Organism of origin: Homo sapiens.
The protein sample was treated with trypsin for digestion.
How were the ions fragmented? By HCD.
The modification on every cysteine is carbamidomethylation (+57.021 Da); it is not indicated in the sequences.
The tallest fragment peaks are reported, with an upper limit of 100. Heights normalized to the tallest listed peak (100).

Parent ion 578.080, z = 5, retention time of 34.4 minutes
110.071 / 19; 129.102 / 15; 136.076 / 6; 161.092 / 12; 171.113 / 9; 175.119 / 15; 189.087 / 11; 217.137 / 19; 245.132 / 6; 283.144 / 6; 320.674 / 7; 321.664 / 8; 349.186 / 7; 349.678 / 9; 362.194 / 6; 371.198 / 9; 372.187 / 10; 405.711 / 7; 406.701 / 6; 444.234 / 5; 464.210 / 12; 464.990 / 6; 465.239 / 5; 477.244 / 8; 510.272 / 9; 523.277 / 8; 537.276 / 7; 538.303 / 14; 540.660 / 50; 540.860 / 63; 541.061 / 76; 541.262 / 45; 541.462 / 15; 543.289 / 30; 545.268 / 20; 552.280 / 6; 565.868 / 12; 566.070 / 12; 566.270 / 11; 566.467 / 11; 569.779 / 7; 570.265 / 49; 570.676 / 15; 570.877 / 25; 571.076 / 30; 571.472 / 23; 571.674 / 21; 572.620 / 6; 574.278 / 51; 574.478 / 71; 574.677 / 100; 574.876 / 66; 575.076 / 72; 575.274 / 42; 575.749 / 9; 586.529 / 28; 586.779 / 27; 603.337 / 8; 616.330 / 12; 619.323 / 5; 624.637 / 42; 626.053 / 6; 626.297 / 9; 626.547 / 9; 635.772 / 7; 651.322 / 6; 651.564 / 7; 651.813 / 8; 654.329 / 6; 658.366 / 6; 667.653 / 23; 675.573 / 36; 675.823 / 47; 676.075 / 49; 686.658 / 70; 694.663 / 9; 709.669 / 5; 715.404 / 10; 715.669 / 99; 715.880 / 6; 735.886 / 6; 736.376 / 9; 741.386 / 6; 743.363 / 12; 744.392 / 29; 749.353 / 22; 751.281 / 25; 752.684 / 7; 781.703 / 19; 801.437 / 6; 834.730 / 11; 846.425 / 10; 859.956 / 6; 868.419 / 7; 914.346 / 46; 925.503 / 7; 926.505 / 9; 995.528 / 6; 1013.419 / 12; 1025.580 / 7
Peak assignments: y1 +R = 175.119 | y4 +SSD = 464.210 | y7 +GDD = 751.281 | y8 +Y = 914.346 | y9 +V = 1013.419 | y18^3 = 624.637 | y19^3 +E = 667.653 | y20^3 +G = 686.658 | y21^3 +S = 715.669 | y22^3 +T = 749.353 | y23^3 +P = 781.703 | b9-H2O = 868.419 | prec-H2O^5 = 574.478 | prec-NH3^5 = 574.677 | H immonium = 110.071 | Y immonium = 136.076 | prec-NH3^5 M+1 = 574.876 | prec-NH3^5 M+2 = 575.076 | prec-NH3^5 M+3 = 575.274
Candidate peptides:
1. [Acetyl]-ANKTSPTSGEGARPGGIIHVYGDDSSDR - 90%
Modified residues: acetylation on the N-terminus
Chemical formula: C119H188N38O46
Matched intensity: 38%
Cleavages seen: 11 of 27
Taxon: Homo sapiens
Stretches of unproven order: A1-S5, G11-H19, G22-D24, S25-D27